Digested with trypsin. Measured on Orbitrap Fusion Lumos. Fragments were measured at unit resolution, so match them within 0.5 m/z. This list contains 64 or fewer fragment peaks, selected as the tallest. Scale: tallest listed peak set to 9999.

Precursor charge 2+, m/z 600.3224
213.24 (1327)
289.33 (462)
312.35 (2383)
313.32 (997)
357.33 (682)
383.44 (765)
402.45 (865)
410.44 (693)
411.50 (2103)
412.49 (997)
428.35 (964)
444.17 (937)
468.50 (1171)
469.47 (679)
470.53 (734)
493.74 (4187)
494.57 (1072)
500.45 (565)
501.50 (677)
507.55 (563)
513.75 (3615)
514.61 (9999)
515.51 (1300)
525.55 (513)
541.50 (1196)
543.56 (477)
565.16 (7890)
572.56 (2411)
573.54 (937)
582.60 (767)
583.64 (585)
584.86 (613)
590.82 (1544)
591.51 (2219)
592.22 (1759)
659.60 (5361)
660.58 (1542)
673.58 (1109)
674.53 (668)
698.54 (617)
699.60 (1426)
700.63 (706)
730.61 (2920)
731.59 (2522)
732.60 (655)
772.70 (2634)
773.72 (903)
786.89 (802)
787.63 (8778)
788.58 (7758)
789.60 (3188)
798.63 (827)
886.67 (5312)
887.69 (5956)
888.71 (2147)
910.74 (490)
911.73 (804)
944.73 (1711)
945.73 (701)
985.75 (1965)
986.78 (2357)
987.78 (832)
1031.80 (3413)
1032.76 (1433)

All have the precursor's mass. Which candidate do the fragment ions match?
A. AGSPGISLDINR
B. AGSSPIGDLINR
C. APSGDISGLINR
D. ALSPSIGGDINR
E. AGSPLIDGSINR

Answer C: APSGDISGLINR.

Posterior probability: 99%
Interpreted peaks: 289.33 (y2), 313.32 (b4), 402.45 (y3), 410.44 (b5-H2O), 428.35 (b5), 507.55 (y10-H2O²⁺), 515.51 (y4), 541.50 (b6), 565.16 (y11²⁺), 572.56 (y5), 573.54 (y5 iso1), 591.51 (p-H2O²⁺), 659.60 (y6), 660.58 (y6 iso1), 772.70 (y7), 773.72 (y7 iso1), 798.63 (b9), 887.69 (y8), 888.71 (y8 iso1), 911.73 (b10), 944.73 (y9), 945.73 (y9 iso1), 1031.80 (y10), 1032.76 (y10 iso1)